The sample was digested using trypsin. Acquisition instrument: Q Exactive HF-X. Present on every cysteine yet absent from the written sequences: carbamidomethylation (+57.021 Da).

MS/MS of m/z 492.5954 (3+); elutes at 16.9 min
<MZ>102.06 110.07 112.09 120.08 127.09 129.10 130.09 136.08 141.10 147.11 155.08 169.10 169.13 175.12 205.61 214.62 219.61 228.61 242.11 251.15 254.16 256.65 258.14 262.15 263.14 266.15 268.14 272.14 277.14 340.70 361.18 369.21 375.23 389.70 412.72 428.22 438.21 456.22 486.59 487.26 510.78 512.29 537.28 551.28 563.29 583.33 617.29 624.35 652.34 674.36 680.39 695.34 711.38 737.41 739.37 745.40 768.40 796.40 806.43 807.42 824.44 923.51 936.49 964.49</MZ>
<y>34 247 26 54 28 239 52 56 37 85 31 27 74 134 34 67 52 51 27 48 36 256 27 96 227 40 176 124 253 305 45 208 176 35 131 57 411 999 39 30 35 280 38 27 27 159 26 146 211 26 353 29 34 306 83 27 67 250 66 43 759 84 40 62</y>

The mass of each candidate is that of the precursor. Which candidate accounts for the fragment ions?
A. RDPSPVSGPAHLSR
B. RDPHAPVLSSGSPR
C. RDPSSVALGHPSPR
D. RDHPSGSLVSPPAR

Candidate A.

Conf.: 99%
Explained peaks:
110.07  imm(H)
112.09  imm(R-NH3)
127.09  GP-CO internal
141.10  PA-CO internal
155.08  GP internal
169.10  PA internal
175.12  y1
219.61  b4-H2O++
228.61  b4++
242.11  SGP internal
251.15  HL internal
256.65  y4++
262.15  y2
268.14  b5-H2O++
272.14  b2
277.14  b5++
340.70  y6++
361.18  b7-H2O++
369.21  y7++
375.23  y3
389.70  b8-H2O++
412.72  y8++
428.22  a4
438.21  b4-H2O
456.22  b4
486.59  prec-H2O+++
510.78  y10++
512.29  y4
551.28  b11++
583.33  y5
624.35  a6
652.34  b6
680.39  y6
711.38  a7
737.41  y7
739.37  b7
768.40  a8
796.40  b8
806.43  y8-H2O
807.42  y8-NH3
824.44  y8
923.51  y9
936.49  a10
964.49  b10